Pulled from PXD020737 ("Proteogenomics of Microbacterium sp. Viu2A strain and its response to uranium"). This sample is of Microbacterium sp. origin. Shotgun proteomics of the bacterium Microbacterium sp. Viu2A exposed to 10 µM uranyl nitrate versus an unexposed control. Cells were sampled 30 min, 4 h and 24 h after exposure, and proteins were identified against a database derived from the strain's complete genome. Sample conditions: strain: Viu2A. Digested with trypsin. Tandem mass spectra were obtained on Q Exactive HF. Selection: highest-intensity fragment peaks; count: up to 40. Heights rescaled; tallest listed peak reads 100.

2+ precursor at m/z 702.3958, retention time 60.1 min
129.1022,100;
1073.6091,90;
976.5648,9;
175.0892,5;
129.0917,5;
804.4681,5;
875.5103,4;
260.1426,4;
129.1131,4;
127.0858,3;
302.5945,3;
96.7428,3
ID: AMKPTAFVVNVAR
Chance of being right: 0.90
Other contenders: none
PTMs: none
Formula: C63H106N18O16S
Calculated mass: 1402.7755 Da
Precursor error: +1.1 ppm
Cleavages seen: 4 of 12
Explained peaks:
129.1022,100 "none";
1073.6091,90 "y10";
976.5648,9 "y9";
175.0892,5 "a2";
129.0917,5 "none";
804.4681,5 "y7";
875.5103,4 "y8";
260.1426,4 "internal-MK";
129.1131,4 "imm R";
127.0858,3 "none";
302.5945,3 "none";
96.7428,3 "none"